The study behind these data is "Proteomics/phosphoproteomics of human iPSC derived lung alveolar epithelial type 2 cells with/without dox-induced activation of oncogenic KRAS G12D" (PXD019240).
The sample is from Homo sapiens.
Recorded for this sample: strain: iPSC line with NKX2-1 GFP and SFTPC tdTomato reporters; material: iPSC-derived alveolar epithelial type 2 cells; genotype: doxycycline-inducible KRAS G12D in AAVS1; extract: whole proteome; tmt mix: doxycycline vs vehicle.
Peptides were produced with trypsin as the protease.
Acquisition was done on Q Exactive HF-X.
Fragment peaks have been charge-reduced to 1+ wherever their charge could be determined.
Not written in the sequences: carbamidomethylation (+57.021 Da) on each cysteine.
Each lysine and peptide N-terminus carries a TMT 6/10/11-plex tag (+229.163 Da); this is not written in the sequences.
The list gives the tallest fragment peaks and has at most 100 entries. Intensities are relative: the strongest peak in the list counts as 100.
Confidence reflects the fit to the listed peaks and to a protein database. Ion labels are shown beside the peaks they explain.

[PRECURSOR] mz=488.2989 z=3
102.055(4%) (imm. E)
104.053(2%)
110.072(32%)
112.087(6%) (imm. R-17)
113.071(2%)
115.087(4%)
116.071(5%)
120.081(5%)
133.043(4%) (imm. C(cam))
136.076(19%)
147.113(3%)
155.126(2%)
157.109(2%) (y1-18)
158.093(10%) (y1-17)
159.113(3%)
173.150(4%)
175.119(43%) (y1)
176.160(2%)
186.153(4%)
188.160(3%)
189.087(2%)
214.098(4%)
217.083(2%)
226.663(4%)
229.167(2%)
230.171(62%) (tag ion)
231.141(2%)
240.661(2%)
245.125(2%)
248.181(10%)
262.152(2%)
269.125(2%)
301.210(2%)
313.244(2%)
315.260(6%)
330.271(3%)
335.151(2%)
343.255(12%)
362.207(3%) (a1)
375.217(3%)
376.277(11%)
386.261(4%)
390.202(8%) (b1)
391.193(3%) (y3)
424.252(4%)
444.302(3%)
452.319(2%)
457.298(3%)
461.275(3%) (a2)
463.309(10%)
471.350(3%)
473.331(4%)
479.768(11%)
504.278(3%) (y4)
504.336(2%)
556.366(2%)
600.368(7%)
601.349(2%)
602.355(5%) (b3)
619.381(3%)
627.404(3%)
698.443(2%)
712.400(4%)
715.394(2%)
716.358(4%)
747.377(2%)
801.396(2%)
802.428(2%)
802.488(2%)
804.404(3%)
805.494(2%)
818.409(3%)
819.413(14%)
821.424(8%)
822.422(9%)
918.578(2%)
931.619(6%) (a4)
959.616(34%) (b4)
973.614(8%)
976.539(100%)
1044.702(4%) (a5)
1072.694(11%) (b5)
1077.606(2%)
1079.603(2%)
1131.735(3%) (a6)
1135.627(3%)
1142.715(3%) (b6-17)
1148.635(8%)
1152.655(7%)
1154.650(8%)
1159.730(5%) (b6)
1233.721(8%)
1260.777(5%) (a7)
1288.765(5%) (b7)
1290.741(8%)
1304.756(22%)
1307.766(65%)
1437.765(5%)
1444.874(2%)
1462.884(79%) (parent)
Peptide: CVLKISER
Probability: 0.98
Also possible: none in contention
Molecular formula: C58[13C]8H117N15[15N]2O17S
Precursor mass error: +0.4 ppm
Bond coverage: 6 of 7
Protein: Fructose-bisphosphate aldolase C (ALDOC, P09972)
Protein positions: 150-157
Measured neutral mass: 1461.875 Da